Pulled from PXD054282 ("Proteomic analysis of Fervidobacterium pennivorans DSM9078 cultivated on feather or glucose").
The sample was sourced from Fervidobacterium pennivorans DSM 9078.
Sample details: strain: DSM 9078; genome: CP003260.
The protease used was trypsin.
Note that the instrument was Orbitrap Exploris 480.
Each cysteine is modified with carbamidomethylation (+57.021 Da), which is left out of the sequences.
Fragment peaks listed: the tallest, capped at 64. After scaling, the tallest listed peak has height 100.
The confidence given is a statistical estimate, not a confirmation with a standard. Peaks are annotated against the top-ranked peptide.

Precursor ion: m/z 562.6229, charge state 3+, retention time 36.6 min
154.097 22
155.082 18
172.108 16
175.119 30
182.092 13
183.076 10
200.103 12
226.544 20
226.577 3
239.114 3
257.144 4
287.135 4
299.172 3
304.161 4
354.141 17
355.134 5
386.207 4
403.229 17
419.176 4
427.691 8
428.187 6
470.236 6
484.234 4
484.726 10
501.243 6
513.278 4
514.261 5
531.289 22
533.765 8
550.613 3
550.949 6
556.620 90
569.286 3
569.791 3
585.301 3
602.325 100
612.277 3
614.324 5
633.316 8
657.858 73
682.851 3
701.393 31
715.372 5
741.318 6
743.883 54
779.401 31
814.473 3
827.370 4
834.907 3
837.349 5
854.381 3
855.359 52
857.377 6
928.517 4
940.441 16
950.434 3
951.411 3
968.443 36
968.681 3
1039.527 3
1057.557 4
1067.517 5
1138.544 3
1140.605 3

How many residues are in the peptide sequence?
Its length is 15 residues.

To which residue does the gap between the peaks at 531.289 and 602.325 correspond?
gap=71.036; residue=alanine (A); residue mass=71.037

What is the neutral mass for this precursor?
In daltons, 1684.847, from (m/z − 1.00728) × 3.

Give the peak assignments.
m/z 172.108: a2
m/z 175.119: y1
m/z 182.092: b2-H2O
m/z 183.076: b2-NH3
m/z 200.103: b2
m/z 239.114: b3-H2O
m/z 257.144: y4-H2O 2+
m/z 287.135: y2-NH3
m/z 299.172: int VAQ
m/z 304.161: y2
m/z 354.141: b4-H2O
m/z 386.207: y3-NH3
m/z 403.229: y3
m/z 427.691: b8-H2O 2+
m/z 428.187: b8-NH3 2+
m/z 484.234: b9-H2O 2+
m/z 484.726: b9-NH3 2+
m/z 501.243: int TREN
m/z 513.278: y4-H2O
m/z 514.261: y4-NH3
m/z 531.289: y4
m/z 533.765: b10-H2O 2+
m/z 556.620: parent-H2O 3+
m/z 569.286: b11-H2O 2+
m/z 569.791: b11-H2O 2+ iso1
m/z 585.301: y5-NH3
m/z 602.325: y5
m/z 612.277: b6-NH3
m/z 633.316: b12-H2O 2+
m/z 657.858: y11 2+
m/z 682.851: b13-H2O 2+
m/z 701.393: y6
m/z 715.372: y12 2+
m/z 741.318: b7-NH3
m/z 743.883: y13 2+
m/z 779.401: y14 2+
m/z 814.473: y7
m/z 854.381: b8-H2O
m/z 855.359: b8-NH3
m/z 928.517: y8
m/z 968.443: b9-NH3
m/z 1057.557: y9
m/z 1067.517: b10-NH3
m/z 1138.544: b11-NH3

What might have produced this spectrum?
QAGDTRENLVAQVER (0.99)

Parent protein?
Small ribosomal subunit protein uS4 (rpsD, H9UD70), residues 84 to 98.

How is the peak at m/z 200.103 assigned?
Ion b2 is the peak at m/z 200.103: the first 2 residues (QA), charge 1+.